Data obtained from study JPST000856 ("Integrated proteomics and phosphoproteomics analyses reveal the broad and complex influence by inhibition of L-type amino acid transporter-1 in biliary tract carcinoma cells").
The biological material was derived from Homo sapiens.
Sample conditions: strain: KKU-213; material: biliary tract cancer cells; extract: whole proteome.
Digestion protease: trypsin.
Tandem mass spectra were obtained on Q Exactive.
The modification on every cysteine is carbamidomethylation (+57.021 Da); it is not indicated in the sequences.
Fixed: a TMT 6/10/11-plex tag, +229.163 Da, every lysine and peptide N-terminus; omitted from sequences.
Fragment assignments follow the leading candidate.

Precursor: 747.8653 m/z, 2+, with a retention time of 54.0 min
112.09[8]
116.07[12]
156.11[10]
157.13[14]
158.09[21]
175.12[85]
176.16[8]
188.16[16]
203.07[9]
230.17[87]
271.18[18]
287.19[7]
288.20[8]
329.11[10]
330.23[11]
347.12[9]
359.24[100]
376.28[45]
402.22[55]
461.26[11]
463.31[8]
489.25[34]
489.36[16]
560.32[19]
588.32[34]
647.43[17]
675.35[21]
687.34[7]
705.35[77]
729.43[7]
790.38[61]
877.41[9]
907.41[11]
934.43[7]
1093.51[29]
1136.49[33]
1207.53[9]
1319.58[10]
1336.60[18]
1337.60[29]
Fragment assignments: 175.12 [y1+ +R], 288.20 [y2+ +L], 359.24 [y3+ +A], 705.35 [y7+], 907.41 [y9+ +SD], 1093.51 [y11+ +SV], 287.19 [b1+ +G], 402.22 [b2+ +D], 489.25 [b3+ +S], 588.32 [b4+ +V], 675.35 [b5+ +S], 790.38 [b6+ +D], 877.41 [b7+ +S], 934.43 [b8+ +G], 1136.49 [b10+ +SD], 1207.53 [b11+ +A], 158.09 [y1-NH3+], 271.18 [y2-NH3+], 687.34 [y7-H2O+], 461.26 [a3+], 560.32 [a4+], 203.07 [DS internal], 347.12 [SDSG internal], 112.09 [immonium R-NH3], 230.17 [tag ion]
Match: GDSVSDSGSDALR
Chance of being right: 99%
Mods: only the fixed ones | Elemental formula: C56[13C]4H100N17[15N]O26 | Backbone bonds with an ion: 11 of 12 | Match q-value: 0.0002 | From protein: Programmed cell death protein 4 (PDCD4, Q53EL6) | Location: 74-86 | Residues the ladder does not order: S9-D10